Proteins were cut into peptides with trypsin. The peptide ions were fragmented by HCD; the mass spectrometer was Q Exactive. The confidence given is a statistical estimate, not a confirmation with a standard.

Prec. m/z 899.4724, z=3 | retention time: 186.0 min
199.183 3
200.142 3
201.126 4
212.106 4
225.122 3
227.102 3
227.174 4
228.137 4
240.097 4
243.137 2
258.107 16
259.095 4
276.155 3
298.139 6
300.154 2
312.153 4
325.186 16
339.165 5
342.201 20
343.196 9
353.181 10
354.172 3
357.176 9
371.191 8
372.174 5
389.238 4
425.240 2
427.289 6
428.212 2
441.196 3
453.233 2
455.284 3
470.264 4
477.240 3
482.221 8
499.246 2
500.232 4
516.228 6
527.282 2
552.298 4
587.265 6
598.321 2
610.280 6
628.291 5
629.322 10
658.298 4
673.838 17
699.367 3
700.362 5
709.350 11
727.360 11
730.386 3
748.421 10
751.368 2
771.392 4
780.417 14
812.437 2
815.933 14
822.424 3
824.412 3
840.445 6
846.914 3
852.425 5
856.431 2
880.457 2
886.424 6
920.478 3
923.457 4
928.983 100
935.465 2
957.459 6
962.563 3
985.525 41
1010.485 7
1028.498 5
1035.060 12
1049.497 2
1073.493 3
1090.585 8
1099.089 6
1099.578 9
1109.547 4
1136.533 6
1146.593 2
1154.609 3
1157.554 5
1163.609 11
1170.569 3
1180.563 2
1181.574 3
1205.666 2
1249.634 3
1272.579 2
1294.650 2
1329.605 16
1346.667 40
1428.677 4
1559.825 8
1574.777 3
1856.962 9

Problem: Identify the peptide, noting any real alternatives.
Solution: EAGIEQVIPEAPEQDKTLPVYLEK
Certainty: 0.99

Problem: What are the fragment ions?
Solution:
- y2, 276.16
- y3, 389.24
- y4, 552.30
- y6, 748.42
- y10, 1205.67
- y13, 1559.83
- y13++, 780.42
- y14++, 815.93
- y15++, 880.46
- y16, 1856.96
- y16++, 928.98
- y17++, 985.53
- y18++, 1035.06
- y19++, 1099.09
- y20++, 1163.61
- b3, 258.11
- b4, 371.19
- b5, 500.23
- b6, 628.29
- b7, 727.36
- b8, 840.45
- b3-H2O, 240.10
- b4-H2O, 353.18
- b5-H2O, 482.22
- b6-H2O, 610.28
- b7-H2O, 709.35
- b9-NH3, 920.48
- a4, 343.20
- a7, 699.37
- int(PE), 227.10
- int(PEA), 298.14
- int(GIE), 300.15
- int(EQV-H2O), 339.17
- int(EQV), 357.18
- int(GIEQ), 428.21

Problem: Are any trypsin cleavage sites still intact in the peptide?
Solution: 1, namely after K16.

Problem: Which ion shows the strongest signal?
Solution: That peak, m/z 928.983, is y16++: the last 16 residues (PEAPEQDKTLPVYLEK), charge 2+.

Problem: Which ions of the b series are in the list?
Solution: b3, b4, b5, b6, b7 and b8.

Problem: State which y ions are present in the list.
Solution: y2, y3, y4, y6, y10, y13, y14, y15, y16, y17, y18, y19 and y20.